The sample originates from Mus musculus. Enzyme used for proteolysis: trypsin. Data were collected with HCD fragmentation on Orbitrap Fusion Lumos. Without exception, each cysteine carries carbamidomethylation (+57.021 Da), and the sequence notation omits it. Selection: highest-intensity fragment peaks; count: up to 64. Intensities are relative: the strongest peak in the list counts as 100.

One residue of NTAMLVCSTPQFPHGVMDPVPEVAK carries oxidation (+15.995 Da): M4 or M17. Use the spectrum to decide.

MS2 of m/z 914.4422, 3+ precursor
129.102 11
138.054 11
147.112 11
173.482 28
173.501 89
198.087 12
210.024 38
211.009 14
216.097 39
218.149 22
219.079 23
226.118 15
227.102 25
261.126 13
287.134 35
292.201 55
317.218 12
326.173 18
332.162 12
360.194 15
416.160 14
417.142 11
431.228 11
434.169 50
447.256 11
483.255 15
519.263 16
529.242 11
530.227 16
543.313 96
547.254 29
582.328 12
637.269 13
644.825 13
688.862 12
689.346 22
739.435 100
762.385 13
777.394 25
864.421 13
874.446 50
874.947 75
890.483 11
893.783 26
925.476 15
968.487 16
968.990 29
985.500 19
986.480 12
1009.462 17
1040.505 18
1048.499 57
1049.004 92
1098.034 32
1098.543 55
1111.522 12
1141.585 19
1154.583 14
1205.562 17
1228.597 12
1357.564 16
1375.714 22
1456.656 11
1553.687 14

M4 is the site: NTAM(ox)LVCSTPQFPHGVMDPVPEVAK. For b4 at 434.169, y16++ at 874.446 and y19++ at 1048.499, M4 gives a match and placement on M17 gives none.

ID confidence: very strong
Peaks accounted for: 147.112 -> y1; 218.149 -> y2; 317.218 -> y3; 543.313 -> y5; 739.435 -> y7; 985.500 -> y9; 1141.585 -> y11; 1375.714 -> y13; 874.446 -> y16++; 968.487 -> y18++; 1048.499 -> y19++; 1098.034 -> y20++; 1154.583 -> y21++; 216.097 -> b2; 287.134 -> b3; 434.169 -> b4; 547.254 -> b5; 129.102 -> y1-H2O; 198.087 -> b2-H2O; 416.160 -> b4-H2O; 417.142 -> b4-NH3; 483.255 -> b5-CH4SO; 529.242 -> b5-H2O; 530.227 -> b5-NH3; 582.328 -> b6-CH4SO; 519.263 -> a5; 219.079 -> internal AM(ox); 226.118 -> internal PQ; 227.102 -> internal PE; 261.126 -> internal M(ox)L; 326.173 -> internal VPE; 332.162 -> internal AM(ox)L; 360.194 -> internal M(ox)LV; 431.228 -> internal AM(ox)LV; 874.947 -> y16++ isotope; 968.990 -> y18++ isotope; 1049.004 -> y19++ isotope; 1098.543 -> y20++ isotope